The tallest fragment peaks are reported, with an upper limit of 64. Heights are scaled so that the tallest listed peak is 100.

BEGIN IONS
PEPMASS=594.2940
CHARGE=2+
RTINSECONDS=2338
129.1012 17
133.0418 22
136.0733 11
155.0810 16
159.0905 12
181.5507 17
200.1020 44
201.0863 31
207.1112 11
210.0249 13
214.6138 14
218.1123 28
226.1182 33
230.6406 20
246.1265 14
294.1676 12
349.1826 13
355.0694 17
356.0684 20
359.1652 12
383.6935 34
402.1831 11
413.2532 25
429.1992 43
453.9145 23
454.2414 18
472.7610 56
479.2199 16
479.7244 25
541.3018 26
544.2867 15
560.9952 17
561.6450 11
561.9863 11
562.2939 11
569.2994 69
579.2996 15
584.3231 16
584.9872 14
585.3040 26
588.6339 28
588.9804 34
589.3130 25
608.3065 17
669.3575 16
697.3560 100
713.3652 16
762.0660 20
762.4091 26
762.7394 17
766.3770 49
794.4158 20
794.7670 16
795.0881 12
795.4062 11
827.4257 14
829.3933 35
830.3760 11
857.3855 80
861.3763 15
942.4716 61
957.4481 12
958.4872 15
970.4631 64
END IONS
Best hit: RDSPIQC[+57.0215]IQA, 98%
Chemical formula: C48H82N16O17S; Calculated monoisotopic mass: 1186.5765 Da; Bond coverage: 5 of 9; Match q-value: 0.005; Measured neutral mass: 1186.573 Da; Order taken from the database: R1-S3, P4-I5, Q9-A10
Peak annotations: 218.1123 = y2, 359.1652 = b3, 569.2994 = b5, 697.3560 = b6, 349.1826 = b6²⁺, 857.3855 = b7, 429.1992 = b7²⁺, 970.4631 = b8, 200.1020 = y2-H2O, 201.0863 = y2-NH3, 541.3018 = a5, 829.3933 = a7, 942.4716 = a8, 133.0418 = immonium C(cam)

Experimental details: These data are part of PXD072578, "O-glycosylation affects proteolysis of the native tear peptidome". This one is from Homo sapiens. The sample: material: tear fluid; extract: endogenous peptides (10 kDa filtrate). Enzyme: none (no digestion step). Fragment spectra were generated by HCD and measured on Orbitrap Eclipse.